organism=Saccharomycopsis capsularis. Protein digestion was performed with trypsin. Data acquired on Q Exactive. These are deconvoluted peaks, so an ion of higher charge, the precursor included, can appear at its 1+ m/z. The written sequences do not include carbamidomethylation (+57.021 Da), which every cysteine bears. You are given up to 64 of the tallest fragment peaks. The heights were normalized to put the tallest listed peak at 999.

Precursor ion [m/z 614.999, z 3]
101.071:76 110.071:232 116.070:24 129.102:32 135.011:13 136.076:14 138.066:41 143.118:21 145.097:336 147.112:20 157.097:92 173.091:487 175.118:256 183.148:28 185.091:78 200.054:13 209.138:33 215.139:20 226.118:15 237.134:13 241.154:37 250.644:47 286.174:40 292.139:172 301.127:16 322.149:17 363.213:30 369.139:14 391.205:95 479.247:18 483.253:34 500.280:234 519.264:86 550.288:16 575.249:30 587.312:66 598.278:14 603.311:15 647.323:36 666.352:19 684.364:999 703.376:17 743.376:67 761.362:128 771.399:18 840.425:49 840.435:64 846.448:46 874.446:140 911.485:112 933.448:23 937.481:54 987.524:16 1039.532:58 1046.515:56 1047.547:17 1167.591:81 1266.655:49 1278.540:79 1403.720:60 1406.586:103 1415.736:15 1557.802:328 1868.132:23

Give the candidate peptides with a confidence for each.
TAIPGHVQQGGIPSPIDR
Certainty: secure

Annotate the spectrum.
101.071 is imm. Q | 110.071 is imm. H | 145.097 is a2 | 157.097 is internal PS-CO | 173.091 is b2 | 175.118 is y1 | 185.091 is internal PS | 209.138 is internal HV-CO | 237.134 is internal HV | 250.644 is y4²⁺ | 286.174 is b3 | 292.139 is internal PGH | 391.205 is internal PGHV | 483.253 is y4-NH3 | 500.280 is y4 | 519.264 is internal PGHVQ | 587.312 is y5 | 647.323 is internal PGHVQQ | 666.352 is y6-H2O | 684.364 is y6 | 911.485 is y9 | 1403.720 is y13 | 1557.802 is y15

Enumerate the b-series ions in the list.
b2 and b3.

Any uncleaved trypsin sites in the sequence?
Zero.

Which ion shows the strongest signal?
m/z 684.364 represents y6, namely the last 6 residues (PSPIDR), charge 1+.